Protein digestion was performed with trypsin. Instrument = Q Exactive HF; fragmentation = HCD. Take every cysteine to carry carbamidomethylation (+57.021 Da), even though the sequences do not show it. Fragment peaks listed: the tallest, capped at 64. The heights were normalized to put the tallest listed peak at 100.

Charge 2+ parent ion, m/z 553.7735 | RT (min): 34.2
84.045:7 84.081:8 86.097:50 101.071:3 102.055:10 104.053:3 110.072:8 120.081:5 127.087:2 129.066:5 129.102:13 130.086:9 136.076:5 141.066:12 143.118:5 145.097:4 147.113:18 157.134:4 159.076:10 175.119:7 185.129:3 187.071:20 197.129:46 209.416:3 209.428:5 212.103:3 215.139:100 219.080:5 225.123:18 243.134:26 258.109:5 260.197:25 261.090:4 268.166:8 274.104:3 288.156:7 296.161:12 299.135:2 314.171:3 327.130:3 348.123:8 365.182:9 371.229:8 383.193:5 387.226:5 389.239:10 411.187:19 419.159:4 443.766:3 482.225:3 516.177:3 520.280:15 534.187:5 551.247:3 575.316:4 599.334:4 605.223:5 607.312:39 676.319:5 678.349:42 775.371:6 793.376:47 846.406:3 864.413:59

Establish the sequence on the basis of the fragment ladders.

For precursor m/z 553.7735 and charge 2+: neutral mass 1105.532 Da.

y ladder (C-terminus first), start = water + proton (19.018):
y1 147.113: +128.095 = K
y2 260.197: +113.084 = L/I
y3 389.239: +129.042 = E
y4 520.280: +131.041 = M
y5 607.312: +87.032 = S
y6 678.349: +71.037 = A
y7 793.376: +115.027 = D
y8 864.413: +71.037 = A
Remaining mass between the last y ion and MH+: 242.13 = possibly E + L/I, or K + N (order not shown)

Series: b; read from: N-terminus; start: a proton (1.007):
b2 243.134: +242.127 = possibly E + L/I, or K + N (order not shown)
b3 314.171: +71.037 = A

Partial sequence: (242.127 Da)ADASMELK. I and L are not distinguished.

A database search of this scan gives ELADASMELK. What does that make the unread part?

242.127: EL, 242.127 by calculation
Total: 1105.533 Da calculated, 1105.532 Da from the precursor.

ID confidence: 99%
Identified fragments: {"y1": 147.113, "y2": 260.197, "y3": 389.239, "y4": 520.280, "y5": 607.312, "y6": 678.349, "y7": 793.376, "y8": 864.413, "b2": 243.134, "b3": 314.171, "y1-H2O": 129.102, "y1-NH3": 130.086, "y3-H2O": 371.229, "y7-H2O": 775.371, "y8-H2O": 846.406, "b2-H2O": 225.123, "b3-H2O": 296.161, "b4-H2O": 411.187, "b5-H2O": 482.225, "a1": 102.055, "a2": 215.139, "int. AS-H2O": 141.066, "int. LA-CO": 157.134, "int. AS": 159.076, "int. LA": 185.129, "int. AD": 187.071, "int. SM": 219.080, "int. ADA": 258.109, "int. ME": 261.090, "int. DAS": 274.104, "int. SME": 348.123, "int. ASME": 419.159, "E-H2O immonium": 84.045, "K-NH3 immonium": 84.081, "L/I immonium": 86.097, "M immonium": 104.053}